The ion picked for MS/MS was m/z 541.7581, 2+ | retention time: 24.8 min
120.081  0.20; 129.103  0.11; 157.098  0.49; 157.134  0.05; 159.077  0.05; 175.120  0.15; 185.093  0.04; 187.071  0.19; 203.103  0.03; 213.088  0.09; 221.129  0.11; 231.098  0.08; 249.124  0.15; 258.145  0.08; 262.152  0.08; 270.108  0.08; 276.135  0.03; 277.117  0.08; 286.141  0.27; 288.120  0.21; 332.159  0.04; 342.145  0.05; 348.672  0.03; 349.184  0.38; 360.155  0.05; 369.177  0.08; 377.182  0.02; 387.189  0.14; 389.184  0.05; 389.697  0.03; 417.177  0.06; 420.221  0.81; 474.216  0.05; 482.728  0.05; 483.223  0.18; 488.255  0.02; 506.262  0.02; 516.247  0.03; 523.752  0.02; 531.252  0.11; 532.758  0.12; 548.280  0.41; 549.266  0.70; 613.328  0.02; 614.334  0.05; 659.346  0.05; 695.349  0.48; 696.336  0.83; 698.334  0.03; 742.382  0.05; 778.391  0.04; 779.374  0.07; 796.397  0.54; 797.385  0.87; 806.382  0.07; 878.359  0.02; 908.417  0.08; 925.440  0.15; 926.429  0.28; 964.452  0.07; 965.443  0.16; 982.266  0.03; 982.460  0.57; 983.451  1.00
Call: VGETFQASSR picked at isotope +1 - moderate, 75%; else VGETFQ[Deamidated]ASSR - very low, 10%
Identified fragments (first sequence):
y4+	420.221
y9+	982.460
y7+	796.397
b2+	157.098
y6+	695.349
y5+	548.280
y3+	349.184
b3+	286.141
int. GET	288.120
imm(F)	120.081
int. GE	187.071
y9-NH3++	483.223
y9-NH3+	965.443
y1+	175.120
int. TF	249.124
y8+	925.440
b4+	387.189
prec-NH3++	532.758
int. TF-CO	221.129
y5-NH3+	531.252
a2+	129.103
int. ET-H2O	213.088
y2+	262.152
int. GET-H2O	270.108
y8-NH3+	908.417
b4-H2O+	369.177
a3+	258.145
int. ET	231.098
y9-H2O+	964.452
y7-NH3+	779.374
y9-H2O++	482.728
int. AS	159.077
y7-H2O+	778.391
y3-NH3+	332.159
int. FQ	276.135
int. ET-CO	203.103
b5-H2O+	516.247
y7-H2O++	389.697
int. TFQ	377.182

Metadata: Sample species: Homo sapiens. The enzyme used for digestion was trypsin. Ion dissociation was performed by HCD.